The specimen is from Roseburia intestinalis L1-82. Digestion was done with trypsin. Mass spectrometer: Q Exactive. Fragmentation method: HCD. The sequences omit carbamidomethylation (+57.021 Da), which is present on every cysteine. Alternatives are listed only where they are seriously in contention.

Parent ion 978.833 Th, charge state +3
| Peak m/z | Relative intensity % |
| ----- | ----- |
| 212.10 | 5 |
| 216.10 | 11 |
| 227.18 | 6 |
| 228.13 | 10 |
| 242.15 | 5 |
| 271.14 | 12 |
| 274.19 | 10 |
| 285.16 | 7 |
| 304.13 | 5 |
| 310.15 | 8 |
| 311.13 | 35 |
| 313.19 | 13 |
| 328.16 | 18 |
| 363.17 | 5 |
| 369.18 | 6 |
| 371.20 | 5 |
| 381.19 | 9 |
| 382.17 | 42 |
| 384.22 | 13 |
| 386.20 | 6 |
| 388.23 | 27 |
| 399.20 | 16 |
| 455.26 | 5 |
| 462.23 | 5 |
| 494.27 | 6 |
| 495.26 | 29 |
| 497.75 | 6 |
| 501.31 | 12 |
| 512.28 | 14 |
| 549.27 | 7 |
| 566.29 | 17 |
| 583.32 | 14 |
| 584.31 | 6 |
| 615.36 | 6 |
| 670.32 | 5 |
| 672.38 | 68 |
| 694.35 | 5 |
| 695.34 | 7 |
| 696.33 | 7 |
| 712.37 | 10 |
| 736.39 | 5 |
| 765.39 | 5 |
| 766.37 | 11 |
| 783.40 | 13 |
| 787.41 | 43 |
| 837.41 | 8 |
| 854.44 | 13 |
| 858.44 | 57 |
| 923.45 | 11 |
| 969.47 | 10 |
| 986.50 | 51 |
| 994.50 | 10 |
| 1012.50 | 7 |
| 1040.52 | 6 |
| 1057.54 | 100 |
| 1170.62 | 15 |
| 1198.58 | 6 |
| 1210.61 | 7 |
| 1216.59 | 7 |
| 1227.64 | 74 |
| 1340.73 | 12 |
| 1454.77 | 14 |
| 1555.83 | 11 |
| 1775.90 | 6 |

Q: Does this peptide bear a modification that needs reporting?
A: No, there is none to report.

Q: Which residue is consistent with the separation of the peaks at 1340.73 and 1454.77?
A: Here the gap is 114.04, a match for asparagine (N) with its residue mass of 114.04.

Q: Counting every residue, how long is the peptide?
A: 29 residues.

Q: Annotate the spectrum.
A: 216.10 -> internal TN; 228.13 -> internal NL; 242.15 -> internal GIA; 271.14 -> internal AQA; 274.19 -> y2; 285.16 -> internal NLG; 310.15 -> b3-18; 311.13 -> b3-17; 313.19 -> internal QAL; 328.16 -> b3; 363.17 -> internal SAFG; 371.20 -> y3-17; 381.19 -> b4-18; 382.17 -> b4-17; 384.22 -> internal AQAL; 386.20 -> internal TNLG; 388.23 -> y3; 399.20 -> b4; 494.27 -> b5-18; 495.26 -> b5-17; 501.31 -> y4; 512.28 -> b5; 566.29 -> b6-17; 583.32 -> b6; 615.36 -> y5; 672.38 -> y6; 694.35 -> b7-18; 695.34 -> b7-17; 712.37 -> b7; 765.39 -> b8-18; 766.37 -> b8-17; 783.40 -> b8; 787.41 -> y7; 837.41 -> b9-17; 854.44 -> b9; 858.44 -> y8; 923.45 -> b10-18; 969.47 -> y9-17; 986.50 -> y9; 994.50 -> b11-18; 1012.50 -> b11; 1040.52 -> y10-17; 1057.54 -> y10; 1170.62 -> y11; 1198.58 -> b13-18; 1210.61 -> y12-17; 1216.59 -> b13; 1227.64 -> y12; 1340.73 -> y13; 1454.77 -> y14; 1555.83 -> y15; 1775.90 -> y17

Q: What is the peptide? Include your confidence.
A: QAQALAEAASAFGYTNLGIAQADGNINVR
Probability correct: 99%

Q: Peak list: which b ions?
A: b3, b4, b5, b6, b7, b8, b9, b11 and b13.

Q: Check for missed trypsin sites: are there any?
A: Missed sites: 0.

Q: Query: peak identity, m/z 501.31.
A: The ion observed at m/z 501.31 is y4. It represents the last 4 residues (INVR), charge 1+.